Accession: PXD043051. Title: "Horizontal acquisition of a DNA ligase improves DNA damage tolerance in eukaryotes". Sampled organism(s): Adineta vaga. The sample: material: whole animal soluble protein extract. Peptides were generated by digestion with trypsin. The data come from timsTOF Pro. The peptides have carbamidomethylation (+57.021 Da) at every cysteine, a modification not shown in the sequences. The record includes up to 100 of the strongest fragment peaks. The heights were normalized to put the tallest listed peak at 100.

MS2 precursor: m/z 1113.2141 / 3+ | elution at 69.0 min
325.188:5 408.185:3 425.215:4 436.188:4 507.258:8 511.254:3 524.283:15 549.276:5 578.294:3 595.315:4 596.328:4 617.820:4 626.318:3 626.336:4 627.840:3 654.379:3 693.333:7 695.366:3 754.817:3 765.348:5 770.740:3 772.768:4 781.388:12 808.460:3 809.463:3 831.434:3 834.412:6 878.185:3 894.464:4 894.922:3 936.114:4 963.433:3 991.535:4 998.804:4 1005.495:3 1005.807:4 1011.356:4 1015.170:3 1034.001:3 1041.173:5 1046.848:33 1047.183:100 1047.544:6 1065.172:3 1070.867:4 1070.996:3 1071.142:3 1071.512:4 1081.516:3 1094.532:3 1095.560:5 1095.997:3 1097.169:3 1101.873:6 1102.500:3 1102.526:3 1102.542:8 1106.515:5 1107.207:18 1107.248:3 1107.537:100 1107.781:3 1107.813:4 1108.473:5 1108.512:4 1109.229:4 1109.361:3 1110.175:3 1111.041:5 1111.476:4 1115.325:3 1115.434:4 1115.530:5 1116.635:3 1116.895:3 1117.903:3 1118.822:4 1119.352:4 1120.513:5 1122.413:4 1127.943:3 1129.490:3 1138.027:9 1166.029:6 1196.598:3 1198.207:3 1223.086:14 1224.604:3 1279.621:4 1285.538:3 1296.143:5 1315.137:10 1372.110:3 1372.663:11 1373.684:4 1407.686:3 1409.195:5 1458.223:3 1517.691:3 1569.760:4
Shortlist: {"QAPQVADAILGNNMFTHYDRPHIAQLCEK": "90%"}
Modifications: only the fixed ones
Chemical formula: C145H225N43O44S2
Mass error: +2.2 ppm
Share of listed intensity explained: 55%
Bond coverage: 11 of 28
Order taken from the database: Q1-A2, P3-Q4, D7-A8, G11-D19, P21-Q25, C27-K29
Ions assigned:
- 436.188: y3
- 549.276: y4
- 1095.560: y9
- 626.336: y10^2
- 1166.029: y19^2
- 1407.686: y24^2
- 1569.760: y27^2
- 1046.848: y27^3
- 425.215: b4
- 524.283: b5
- 595.315: b6
- 781.388: b8
- 894.464: b9
- 617.820: y10-NH3^2
- 1071.512: y17-H2O^2
- 408.185: b4-NH3
- 507.258: b5-NH3
- 578.294: b6-NH3
- 693.333: b7-NH3
- 1047.544: b11-NH3
- 1107.207: p-H2O^3
- 1107.537: p-NH3^3
- 325.188: PQV internal
- 511.254: PQVAD internal
- 1047.183: y27^3 13C